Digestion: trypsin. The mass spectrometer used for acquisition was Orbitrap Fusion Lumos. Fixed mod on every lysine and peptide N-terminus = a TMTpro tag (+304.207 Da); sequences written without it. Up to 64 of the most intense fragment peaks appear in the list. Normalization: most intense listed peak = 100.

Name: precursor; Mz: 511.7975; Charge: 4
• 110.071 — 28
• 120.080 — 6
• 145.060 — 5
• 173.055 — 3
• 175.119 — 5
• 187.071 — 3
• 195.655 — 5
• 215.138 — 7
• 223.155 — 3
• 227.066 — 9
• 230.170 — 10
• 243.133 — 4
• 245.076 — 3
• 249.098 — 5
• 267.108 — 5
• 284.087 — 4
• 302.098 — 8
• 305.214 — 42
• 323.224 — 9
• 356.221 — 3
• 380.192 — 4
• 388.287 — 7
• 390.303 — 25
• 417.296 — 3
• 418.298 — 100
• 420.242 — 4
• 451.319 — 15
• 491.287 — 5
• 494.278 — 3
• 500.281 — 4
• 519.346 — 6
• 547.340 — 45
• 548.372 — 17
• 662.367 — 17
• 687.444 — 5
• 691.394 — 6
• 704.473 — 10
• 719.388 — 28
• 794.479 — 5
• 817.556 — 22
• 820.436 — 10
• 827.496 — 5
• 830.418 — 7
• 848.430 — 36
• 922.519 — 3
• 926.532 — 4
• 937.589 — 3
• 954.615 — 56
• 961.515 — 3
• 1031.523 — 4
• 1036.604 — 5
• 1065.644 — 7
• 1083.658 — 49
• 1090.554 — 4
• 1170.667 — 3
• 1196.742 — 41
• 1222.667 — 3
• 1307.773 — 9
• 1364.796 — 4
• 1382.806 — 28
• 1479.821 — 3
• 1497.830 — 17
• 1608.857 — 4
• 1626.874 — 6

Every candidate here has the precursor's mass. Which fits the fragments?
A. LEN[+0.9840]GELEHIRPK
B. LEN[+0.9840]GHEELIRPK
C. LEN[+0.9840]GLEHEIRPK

Choose A, LEN[+0.9840]GELEHIRPK.

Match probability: 99%
Explained peaks: 451.32 y1; 548.37 y2; 704.47 y3; 817.56 y4; 954.62 y5; 1083.66 y6; 1196.74 y7; 1382.81 y9; 1497.83 y10; 1626.87 y11; 418.30 b1; 547.34 b2; 662.37 b3; 719.39 b4; 848.43 b5; 961.52 b6; 1090.55 b7; 687.44 y3-NH3; 937.59 y5-NH3; 1065.64 y6-H2O; 1307.77 y8-H2O; 1364.80 y9-H2O; 1479.82 y10-H2O; 1608.86 y11-H2O; 830.42 b5-H2O; 390.30 a1; 519.35 a2; 691.39 a4; 820.44 a5; 145.06 int N[+0.9840]G-CO; 173.06 int N[+0.9840]G; 187.07 int GE; 215.14 int EL-CO; 227.07 int EN[+0.9840]-H2O; 243.13 int EL; 245.08 int EN[+0.9840]; 249.10 int EH-H2O; 267.11 int EH; 284.09 int EN[+0.9840]G-H2O; 302.10 int EN[+0.9840]G; 380.19 int LEH; 110.07 H immonium; 305.21 whole tag